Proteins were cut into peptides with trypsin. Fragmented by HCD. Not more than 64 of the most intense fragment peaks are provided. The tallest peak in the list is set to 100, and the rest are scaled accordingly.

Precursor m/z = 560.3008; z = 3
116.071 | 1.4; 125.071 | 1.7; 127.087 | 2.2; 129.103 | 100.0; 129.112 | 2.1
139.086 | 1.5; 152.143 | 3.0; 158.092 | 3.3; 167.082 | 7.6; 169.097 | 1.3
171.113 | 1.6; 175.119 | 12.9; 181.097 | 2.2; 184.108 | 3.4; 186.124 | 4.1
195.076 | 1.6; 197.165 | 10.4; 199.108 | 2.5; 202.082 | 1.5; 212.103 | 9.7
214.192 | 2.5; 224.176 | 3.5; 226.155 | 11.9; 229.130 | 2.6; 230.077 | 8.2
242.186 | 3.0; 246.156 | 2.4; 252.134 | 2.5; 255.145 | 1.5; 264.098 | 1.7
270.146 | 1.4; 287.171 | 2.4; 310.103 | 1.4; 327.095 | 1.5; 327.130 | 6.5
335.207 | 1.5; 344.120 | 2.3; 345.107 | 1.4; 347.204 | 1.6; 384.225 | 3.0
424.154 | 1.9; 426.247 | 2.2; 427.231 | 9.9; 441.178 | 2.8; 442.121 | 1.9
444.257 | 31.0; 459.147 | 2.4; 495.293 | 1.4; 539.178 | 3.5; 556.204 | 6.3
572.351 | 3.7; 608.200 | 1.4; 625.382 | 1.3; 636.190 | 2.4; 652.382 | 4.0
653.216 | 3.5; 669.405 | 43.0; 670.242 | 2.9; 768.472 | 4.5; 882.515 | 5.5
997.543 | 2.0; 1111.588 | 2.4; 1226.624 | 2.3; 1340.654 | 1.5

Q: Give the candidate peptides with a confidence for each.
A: KIPNDNDNVPKPTAR - 0.99

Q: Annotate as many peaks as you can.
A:
158.092,y1-NH3
175.119,y1
214.192,a2
224.176,b2-H2O
229.130,y2-NH3
242.186,b2
246.156,y2
252.134,int PTA-H2O
270.146,int PTA
327.130,int PND
335.207,y6 2+
344.120,int NDN
345.107,int DND
347.204,y3
426.247,y4-H2O
427.231,y4-NH3
444.257,y4
459.147,int NDND
495.293,int PKPTA
556.204,int PNDND
572.351,y5
652.382,y6-NH3
669.405,y6
670.242,int PNDNDN
768.472,y7
882.515,y8
997.543,y9
1111.588,y10
1226.624,y11
1340.654,y12

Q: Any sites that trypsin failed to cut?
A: The number of missed sites is 1: after K1.

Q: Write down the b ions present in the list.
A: b2.